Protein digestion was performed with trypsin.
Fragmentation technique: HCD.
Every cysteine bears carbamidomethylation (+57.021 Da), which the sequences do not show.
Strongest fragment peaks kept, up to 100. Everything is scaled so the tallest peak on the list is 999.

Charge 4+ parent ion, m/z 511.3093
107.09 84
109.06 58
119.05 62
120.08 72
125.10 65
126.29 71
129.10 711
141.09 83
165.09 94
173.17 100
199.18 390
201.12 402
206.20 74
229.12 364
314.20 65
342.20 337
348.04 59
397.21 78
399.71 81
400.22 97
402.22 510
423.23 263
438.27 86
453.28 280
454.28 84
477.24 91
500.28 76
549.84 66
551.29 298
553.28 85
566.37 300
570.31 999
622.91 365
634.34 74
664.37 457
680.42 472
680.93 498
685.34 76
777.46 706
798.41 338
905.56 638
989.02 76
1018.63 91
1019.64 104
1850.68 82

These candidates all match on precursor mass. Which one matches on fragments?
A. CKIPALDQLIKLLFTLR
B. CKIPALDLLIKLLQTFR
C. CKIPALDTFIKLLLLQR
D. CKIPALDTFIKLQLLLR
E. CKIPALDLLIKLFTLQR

Chosen: B (CKIPALDLLIKLLQTFR). Totals of matched b and y ions: 7 for A, 15 for B, 7 for C, 7 for D and 13 for E.

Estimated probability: 0.99
Marked peaks: 423.23 (y3); 551.29 (y4); 664.37 (y5); 777.46 (y6); 905.56 (y7); 453.28 (y7(2+)); 1018.63 (y8); 566.37 (y9(2+)); 622.91 (y10(2+)); 680.42 (y11(2+)); 402.22 (b3); 570.31 (b5); 342.20 (b6(2+)); 798.41 (b7); 399.71 (b7(2+)); 553.28 (b5-NH3); 680.93 (b12-H2O(2+)); 201.12 (int. LD-CO); 229.12 (int. LD); 397.21 (int. PALD); 120.08 (Imm-F); 1019.64 (y8+i)